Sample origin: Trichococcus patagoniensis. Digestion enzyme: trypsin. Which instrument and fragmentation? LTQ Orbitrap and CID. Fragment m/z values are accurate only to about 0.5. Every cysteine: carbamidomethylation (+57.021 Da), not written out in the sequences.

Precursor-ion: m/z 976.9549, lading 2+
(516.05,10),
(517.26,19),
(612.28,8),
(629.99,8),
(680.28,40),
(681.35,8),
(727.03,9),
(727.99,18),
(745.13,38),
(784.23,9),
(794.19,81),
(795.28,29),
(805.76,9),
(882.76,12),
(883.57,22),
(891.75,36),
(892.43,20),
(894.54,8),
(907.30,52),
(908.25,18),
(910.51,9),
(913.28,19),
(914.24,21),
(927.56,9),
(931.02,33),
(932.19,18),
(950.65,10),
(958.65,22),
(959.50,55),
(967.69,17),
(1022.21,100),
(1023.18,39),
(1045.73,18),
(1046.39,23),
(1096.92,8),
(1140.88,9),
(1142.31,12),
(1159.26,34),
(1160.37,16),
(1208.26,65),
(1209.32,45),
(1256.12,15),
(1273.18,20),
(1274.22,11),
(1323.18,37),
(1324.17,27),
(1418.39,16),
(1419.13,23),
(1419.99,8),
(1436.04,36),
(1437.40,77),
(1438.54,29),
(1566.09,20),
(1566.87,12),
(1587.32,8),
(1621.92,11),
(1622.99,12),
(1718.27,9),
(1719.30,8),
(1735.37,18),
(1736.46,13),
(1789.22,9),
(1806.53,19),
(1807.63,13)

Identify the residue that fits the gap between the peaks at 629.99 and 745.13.
Peak-to-peak difference 115.14; matches aspartate (D), residue mass 115.03.

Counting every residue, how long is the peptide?
A total of 17 residues.

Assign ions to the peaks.
517.26 → y5+
680.28 → y6+ +Y
794.19 → y7+ +N
907.30 → y8+ +L
1022.21 → y9+ +D
1208.26 → y10+ +W
1323.18 → y11+ +D
1437.40 → y12+ +N
891.75 → y15++ +SEE
516.05 → b5+
629.99 → b6+ +N
745.13 → b7+ +D
931.02 → b8+ +W
1046.39 → b9+ +D
1159.26 → b10+ +L
1273.18 → b11+ +N
1735.37 → b15+
1806.53 → b16+ +A
727.03 → b7-H2O+
727.99 → b7-NH3+
913.28 → b8-H2O+
914.24 → b8-NH3+
1142.31 → b10-NH3+
1418.39 → b12-H2O+
967.69 → p-H2O++
681.35 → y6+ isotope
795.28 → y7+ isotope
908.25 → y8+ isotope
932.19 → b8+ isotope
1023.18 → y9+ isotope
1160.37 → b10+ isotope
1209.32 → y10+ isotope
1274.22 → b11+ isotope
1324.17 → y11+ isotope
1438.54 → y12+ isotope
1736.46 → b15+ isotope
1807.63 → b16+ isotope

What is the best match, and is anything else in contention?
VASEENDWDLNYGEIAK, probability 0.99

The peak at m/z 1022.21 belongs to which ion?
Ion y9+ is the peak at m/z 1022.21: the last 9 residues (DLNYGEIAK), charge 1+.

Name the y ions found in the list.
y5, y6, y7, y8, y9, y10, y11, y12 and y15.

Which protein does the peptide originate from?
6-phosphogluconate dehydrogenase, decarboxylating (C8U37_10721, A0A2T5ILF1), residues 345 to 361.

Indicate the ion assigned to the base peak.
Assignment for m/z 1022.21: y9+, i.e. the last 9 residues (DLNYGEIAK), charge 1+.